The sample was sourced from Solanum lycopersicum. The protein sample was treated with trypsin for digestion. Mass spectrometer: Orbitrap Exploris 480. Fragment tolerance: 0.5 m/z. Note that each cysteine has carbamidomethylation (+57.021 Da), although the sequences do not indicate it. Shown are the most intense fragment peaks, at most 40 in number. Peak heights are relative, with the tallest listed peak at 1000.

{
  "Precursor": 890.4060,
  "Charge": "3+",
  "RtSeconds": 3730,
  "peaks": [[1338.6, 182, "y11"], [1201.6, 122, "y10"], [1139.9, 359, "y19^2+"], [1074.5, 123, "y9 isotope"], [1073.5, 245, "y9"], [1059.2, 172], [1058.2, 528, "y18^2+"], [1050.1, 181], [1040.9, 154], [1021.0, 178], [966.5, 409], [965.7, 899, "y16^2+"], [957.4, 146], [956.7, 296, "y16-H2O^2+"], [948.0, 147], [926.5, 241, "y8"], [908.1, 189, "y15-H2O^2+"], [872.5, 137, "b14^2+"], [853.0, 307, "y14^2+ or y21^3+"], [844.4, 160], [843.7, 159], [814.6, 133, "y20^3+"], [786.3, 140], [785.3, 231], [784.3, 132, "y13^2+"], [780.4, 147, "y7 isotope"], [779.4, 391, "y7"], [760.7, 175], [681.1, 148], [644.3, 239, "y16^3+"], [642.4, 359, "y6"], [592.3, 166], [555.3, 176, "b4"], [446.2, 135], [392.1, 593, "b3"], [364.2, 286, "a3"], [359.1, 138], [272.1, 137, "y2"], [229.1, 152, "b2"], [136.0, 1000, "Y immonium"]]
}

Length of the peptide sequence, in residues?
Peptide length = 22 residues.

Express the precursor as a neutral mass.
2668.196 Da, calculated as (m/z − 1.00728) × 3.

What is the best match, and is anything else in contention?
(+42.01)-ADYYGQPQHTQHQFFHGGQQPR [confident, 99%]

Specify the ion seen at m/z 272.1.
The ion at m/z 272.1 is y2, corresponding to the last 2 residues (PR), charge 1+.

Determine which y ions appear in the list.
y2, y6, y7, y8, y9, y10, y11, y13, y16, y18, y19 and y20.